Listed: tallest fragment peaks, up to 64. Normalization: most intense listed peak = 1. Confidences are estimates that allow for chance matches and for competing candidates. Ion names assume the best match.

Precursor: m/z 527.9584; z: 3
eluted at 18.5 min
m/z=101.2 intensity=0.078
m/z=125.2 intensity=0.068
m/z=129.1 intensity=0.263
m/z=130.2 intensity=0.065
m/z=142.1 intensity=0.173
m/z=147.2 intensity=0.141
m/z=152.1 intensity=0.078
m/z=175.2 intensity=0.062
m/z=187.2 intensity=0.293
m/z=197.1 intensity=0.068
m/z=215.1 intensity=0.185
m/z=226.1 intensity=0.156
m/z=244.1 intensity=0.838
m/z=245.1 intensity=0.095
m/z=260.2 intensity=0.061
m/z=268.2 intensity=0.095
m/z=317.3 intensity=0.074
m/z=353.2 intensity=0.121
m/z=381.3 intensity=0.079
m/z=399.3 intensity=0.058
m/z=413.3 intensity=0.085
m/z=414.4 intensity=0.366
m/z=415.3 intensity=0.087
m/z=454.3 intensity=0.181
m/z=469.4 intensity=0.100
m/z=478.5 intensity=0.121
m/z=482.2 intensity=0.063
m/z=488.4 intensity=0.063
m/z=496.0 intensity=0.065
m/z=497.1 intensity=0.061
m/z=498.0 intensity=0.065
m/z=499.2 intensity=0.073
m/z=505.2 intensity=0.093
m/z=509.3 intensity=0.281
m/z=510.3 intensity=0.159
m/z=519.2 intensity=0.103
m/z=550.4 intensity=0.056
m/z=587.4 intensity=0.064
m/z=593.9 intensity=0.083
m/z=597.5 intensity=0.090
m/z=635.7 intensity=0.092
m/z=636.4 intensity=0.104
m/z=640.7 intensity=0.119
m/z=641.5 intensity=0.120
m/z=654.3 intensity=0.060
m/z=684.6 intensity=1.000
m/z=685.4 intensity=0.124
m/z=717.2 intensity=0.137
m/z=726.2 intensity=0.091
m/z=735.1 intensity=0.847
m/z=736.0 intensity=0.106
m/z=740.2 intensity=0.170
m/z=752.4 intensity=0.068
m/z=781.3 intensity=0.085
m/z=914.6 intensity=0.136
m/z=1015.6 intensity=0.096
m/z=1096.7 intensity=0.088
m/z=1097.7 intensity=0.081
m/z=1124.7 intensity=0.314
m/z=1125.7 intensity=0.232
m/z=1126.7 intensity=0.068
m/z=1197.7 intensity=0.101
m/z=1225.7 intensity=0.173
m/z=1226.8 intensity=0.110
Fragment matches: 684.6: y12^2+ or y6; 735.1: y13^2+; 244.1: y2; 187.2: a2; 129.1: y1-H2O; 215.1: b2; 454.3: y4; 1225.7: b11; 226.1: y2-H2O; 147.2: y1; 640.7: y11^2+; 1226.8: b11 isotope; 469.4: y8^2+; 597.5: y10^2+; 781.3: y7; 499.2: b5-H2O; 197.1: b2-H2O
Sequence: LTSSQQRPTEPLPK (0.99)
PTMs: none
Chemical formula: C68H116N20O23
Calculated monoisotopic mass: 1580.8522 Da
Precursor error: +0.7 ppm
Intensity explained: 48%
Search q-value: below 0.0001
Source protein: Uncharacterized protein (TGME49_284620, S8FB83)
Position in protein: 1855-1868
Species: Toxoplasma gondii
Precursor neutral mass: 1580.853 Da
Stretches of unproven order: P8-E10

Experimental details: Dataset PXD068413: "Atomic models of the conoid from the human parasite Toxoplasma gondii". Sample organism: Toxoplasma gondii. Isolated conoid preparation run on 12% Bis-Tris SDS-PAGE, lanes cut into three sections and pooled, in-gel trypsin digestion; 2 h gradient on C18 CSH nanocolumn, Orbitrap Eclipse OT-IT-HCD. Proteins were cut into peptides with trypsin. Analysis was carried out on Orbitrap Eclipse. Low-resolution MS/MS; allow 0.5 m/z on fragment masses.